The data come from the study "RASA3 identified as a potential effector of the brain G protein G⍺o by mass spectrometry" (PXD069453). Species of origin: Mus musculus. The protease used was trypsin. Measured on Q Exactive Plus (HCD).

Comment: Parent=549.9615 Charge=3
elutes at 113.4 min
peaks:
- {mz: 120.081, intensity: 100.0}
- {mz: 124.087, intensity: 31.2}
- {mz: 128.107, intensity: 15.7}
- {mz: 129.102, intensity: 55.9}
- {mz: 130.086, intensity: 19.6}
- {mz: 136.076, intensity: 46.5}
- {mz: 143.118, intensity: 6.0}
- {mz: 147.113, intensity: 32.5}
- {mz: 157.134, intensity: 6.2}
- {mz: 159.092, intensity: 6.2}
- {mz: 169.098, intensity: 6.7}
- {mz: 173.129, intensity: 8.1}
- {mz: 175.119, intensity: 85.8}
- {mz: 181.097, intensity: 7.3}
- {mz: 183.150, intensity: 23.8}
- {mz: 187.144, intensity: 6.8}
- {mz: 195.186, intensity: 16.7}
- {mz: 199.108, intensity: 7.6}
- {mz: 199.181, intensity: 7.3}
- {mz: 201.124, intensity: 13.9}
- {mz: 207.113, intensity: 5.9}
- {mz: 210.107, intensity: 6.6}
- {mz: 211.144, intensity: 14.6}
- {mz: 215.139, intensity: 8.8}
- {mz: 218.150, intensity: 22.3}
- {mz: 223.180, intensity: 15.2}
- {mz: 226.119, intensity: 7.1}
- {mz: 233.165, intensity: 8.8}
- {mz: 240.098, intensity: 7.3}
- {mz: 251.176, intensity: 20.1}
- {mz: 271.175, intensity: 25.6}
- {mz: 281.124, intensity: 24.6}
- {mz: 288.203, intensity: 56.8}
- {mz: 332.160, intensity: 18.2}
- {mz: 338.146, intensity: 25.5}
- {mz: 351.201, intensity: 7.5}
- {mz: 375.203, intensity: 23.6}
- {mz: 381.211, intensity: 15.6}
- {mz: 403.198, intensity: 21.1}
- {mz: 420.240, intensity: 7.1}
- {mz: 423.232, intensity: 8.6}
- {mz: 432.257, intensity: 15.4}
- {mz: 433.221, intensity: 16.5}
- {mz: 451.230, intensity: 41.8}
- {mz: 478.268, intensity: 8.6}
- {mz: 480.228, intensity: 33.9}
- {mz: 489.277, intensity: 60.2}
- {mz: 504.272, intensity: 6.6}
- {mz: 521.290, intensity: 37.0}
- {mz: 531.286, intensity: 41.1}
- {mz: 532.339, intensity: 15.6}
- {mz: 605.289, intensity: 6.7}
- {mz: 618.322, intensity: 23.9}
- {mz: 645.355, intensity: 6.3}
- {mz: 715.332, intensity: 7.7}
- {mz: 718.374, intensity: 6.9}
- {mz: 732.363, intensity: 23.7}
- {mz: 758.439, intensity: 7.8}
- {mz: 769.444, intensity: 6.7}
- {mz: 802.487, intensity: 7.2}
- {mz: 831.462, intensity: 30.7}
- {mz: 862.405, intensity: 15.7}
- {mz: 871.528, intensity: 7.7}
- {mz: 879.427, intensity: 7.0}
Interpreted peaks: 175.12 (y1 +R) | 288.20 (y2 +L) | 432.26 (y4 +GS) | 489.28 (y5 +G) | 618.32 (y6 +E) | 732.36 (y7 +N) | 879.43 (y8 +F) | 769.44 (b7) | 271.18 (y2-NH3) | 715.33 (y7-NH3) | 862.41 (y8-NH3) | 120.08 (imm(F))
Putative peptide: IKDVLAEFNEGGSLR
Confidence: 0.98
Mods: none; Elemental formula: C72H118N20O24; Calculated mass: 1646.8628 Da; Mass error: -0.1 ppm; Share of listed intensity explained: 33%; Bond coverage: 7 of 14; Protein: Diacylglycerol kinase gamma (Dgkg, Q91WG7); Position in protein: 28-42; Taxon: Mus musculus